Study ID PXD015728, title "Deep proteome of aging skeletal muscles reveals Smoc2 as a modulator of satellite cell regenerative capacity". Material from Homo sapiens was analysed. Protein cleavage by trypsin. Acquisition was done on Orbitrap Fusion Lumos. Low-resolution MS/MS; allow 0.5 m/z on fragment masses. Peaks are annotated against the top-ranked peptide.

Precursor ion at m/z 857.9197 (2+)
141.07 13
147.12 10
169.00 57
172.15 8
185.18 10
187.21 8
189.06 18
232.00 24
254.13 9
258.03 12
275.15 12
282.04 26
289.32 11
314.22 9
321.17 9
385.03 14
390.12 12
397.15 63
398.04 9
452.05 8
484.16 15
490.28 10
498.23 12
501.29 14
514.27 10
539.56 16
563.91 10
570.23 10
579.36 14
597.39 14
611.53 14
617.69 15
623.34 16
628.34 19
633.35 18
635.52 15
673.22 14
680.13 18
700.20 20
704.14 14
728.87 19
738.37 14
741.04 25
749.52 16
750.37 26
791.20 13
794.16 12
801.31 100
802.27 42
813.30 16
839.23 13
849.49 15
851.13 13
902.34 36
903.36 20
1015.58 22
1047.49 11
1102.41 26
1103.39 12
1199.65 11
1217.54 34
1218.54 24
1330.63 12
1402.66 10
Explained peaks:
147.12	y1 +K
275.15	y2 +Q
390.12	y3 +D
633.35	y5 +NE
704.14	y6 +A
801.31	y7 +P
902.34	y8 +T
1015.58	y9 +L
1102.41	y10 +S
1217.54	y11 +D
1330.63	y12 +L
314.22	b3 +CIP
385.03	b4 +A
498.23	b5 +L
700.20	b7 +DS
813.30	b8 +L
258.03	y2-NH3
189.06	a2
802.27	y7 M+1
903.36	y8 M+1
1103.39	y10 M+1
1218.54	y11 M+1
Best match: CIPALDSLTPANEDQK
Conf.: confident, 99%
Calculated mass: 1713.8244 Da | Mass error: +0.3 ppm | Matched intensity: 42% | Bond coverage: 12 of 15 | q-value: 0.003 | Measured neutral mass: 1713.825 Da | Residues the ladder does not order: C1-P3, N12-E13